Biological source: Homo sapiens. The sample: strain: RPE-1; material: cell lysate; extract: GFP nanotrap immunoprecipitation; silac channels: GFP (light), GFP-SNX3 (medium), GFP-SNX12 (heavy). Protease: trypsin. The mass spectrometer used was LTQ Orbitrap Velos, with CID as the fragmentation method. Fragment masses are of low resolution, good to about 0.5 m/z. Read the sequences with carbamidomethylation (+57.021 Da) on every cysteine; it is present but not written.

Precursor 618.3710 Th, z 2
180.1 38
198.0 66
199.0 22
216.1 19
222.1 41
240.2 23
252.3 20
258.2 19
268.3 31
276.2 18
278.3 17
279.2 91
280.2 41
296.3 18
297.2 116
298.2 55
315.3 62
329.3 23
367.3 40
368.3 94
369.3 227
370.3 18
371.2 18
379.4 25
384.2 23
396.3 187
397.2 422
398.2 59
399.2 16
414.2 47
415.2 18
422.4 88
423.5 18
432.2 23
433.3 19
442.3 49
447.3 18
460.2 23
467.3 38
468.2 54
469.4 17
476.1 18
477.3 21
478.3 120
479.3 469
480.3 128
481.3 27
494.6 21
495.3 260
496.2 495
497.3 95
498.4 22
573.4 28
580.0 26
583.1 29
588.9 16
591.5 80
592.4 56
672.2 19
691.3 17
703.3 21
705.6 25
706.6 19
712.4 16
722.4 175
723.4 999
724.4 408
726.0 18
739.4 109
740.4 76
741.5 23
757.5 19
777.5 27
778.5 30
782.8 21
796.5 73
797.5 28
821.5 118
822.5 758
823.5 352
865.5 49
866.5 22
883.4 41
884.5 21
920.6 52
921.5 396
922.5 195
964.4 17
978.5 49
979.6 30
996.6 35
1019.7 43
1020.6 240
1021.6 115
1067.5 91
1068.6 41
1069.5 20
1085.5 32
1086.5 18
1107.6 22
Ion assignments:
y2+ +AK[+4.0251] 222.1
y4+ +SL 422.4
y5+ +G 479.3
y7+ +LM 723.4
y8+ +V 822.5
y9+ +V 921.5
y10+ +V 1020.6
y11+ +S 1107.6
b3+ +QSV 315.3
b4+ +V 414.2
b11+ 1085.5
b2-H2O+ 198.0
b3-H2O+ 297.2
b4-H2O+ 396.3
b4-NH3+ 397.2
b5-H2O+ 495.3
b5-NH3+ 496.2
b7-H2O+ 739.4
b8-H2O+ 796.5
b9-H2O+ 883.4
b10-H2O+ 996.6
b4-NH3+ iso1 398.2
b4+ iso1 415.2
y4+ iso1 423.5
y5+ iso1 480.3
b5-NH3+ iso1 497.3
y7+ iso1 724.4
y8+ iso1 823.5
y9+ iso1 922.5
y10+ iso1 1021.6
b11+ iso1 1086.5
Sequence: QSVVVLMGSLAK[+4.0251]
Probability correct: 99%
Mods: a SILAC label on K12 | Molecular formula: C54H94[2H]4N14O16S | Precursor error: +1.4 ppm | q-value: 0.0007 | From protein: Stalled ribosome sensor GCN1 (GCN1, Q92616) | Location: 1317-1328 | Precursor neutral mass: 1234.727 Da | Stretches of unproven order: L6-M7, S9-L10